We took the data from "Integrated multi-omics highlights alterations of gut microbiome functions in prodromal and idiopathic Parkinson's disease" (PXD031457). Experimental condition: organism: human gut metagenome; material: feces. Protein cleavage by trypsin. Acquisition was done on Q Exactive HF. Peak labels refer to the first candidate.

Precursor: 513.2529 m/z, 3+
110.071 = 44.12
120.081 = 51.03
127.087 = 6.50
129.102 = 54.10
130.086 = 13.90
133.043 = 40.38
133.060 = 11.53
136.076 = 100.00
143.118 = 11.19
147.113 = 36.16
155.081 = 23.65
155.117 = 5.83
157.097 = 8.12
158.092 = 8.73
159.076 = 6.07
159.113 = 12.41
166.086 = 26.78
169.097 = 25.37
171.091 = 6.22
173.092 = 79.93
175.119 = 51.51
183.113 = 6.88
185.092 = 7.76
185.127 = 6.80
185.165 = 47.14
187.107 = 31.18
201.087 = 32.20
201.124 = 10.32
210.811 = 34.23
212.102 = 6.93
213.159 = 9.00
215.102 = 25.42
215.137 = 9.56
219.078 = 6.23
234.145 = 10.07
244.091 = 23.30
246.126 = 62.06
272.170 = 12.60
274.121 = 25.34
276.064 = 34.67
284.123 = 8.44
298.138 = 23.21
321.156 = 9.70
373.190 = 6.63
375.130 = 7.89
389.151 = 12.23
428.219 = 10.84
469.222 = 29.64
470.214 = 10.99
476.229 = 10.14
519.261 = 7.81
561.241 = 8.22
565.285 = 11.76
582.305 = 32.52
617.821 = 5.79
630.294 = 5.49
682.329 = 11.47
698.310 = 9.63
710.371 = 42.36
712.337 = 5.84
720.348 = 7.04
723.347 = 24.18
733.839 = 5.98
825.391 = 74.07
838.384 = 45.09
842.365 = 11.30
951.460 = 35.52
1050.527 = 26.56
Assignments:
| m/z | ion |
|---|---|
| 110.071 | immonium H |
| 129.102 | y1-H2O |
| 130.086 | y1-NH3 |
| 133.043 | immonium C(cam) |
| 147.113 | y1 |
| 187.107 | a2 |
| 215.102 | b2 |
| 234.145 | y2 |
| 373.190 | C(+57.02)IV internal |
| 375.130 | b3 |
| 428.219 | y4 |
| 470.214 | b4-H2O |
| 476.229 | y9^2 |
| 565.285 | y5 |
| 582.305 | y11^2 |
| 723.347 | y7 |
| 838.384 | y8 |
| 951.460 | y9 |
| 1050.527 | y10 |
Peptide: VDC(+57.02)IVIDSAHGHSK
Probability: 99%
Modified residues: carbamidomethylation on C3; Molecular formula: C64H104N20O22S; Mass error: +0.9 ppm; Matched intensity: 31%; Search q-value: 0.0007; Neutral mass: 1536.737 Da